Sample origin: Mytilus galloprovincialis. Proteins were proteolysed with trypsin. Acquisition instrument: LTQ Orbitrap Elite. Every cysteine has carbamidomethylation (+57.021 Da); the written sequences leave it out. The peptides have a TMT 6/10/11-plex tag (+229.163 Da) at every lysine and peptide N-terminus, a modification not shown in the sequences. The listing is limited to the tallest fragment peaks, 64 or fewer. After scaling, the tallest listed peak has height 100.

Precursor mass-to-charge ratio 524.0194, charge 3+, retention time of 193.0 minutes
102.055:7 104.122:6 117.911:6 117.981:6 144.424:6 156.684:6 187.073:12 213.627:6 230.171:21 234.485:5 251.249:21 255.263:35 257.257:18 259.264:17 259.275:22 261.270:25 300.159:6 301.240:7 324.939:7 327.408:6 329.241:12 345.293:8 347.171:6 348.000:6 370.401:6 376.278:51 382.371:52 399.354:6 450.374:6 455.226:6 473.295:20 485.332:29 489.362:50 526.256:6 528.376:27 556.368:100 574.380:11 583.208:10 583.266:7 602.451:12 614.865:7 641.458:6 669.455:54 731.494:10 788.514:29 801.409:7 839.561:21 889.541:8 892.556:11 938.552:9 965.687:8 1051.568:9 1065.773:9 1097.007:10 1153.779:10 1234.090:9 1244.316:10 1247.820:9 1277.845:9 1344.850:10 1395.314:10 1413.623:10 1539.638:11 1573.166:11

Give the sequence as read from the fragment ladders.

Neutral mass 1569.036 Da (precursor m/z 524.0194, 3+).

y series, reading in from the C-terminus, initial value water plus a proton (19.018):
y1 376.278: +357.260 = K(+229.16)
y2 489.362: +113.084 = L/I
y3 602.451: +113.089 = L/I
y4 731.494: +129.043 = E
y5 788.514: +57.020 = G
Last y ion to whole peptide (MH+): 781.53 = a stretch that the mass alone does not identify

Starting from a proton (1.007), the b series reads from the N-terminus:
b1 329.241: +328.234 = V with the terminal +229.16
b 485.332: +156.091 = a gap (could be R, or G + V, in either order)
b 556.368: +71.036 = A
b 669.455: +113.087 = L/I
b 839.561: +170.106 = a gap (could be A + V, or G + L/I, in either order)

Between the cleavages of b 669.455 and y 788.514, by the precursor mass: 113.08 = L/I

These singly charged ions give only part of the sequence: V<gap 156.091>ALLGELLK. Read L as L or I.

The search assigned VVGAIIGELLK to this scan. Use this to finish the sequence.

156.091: VG, 156.090 by calculation
Whole peptide: calculated 1569.027 Da, measured 1569.036.

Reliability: 99%
Assignments: 556.368 = b4, 669.455 = b5, 376.278 = y1, 489.362 = y2, 788.514 = y5, 485.332 = b3, 528.376 = a4, 230.171 = tag ion, 839.561 = b7, 602.451 = y3, 329.241 = b1, 731.494 = y4, 102.055 = immonium E, 641.458 = a5, 300.159 = int(IGE)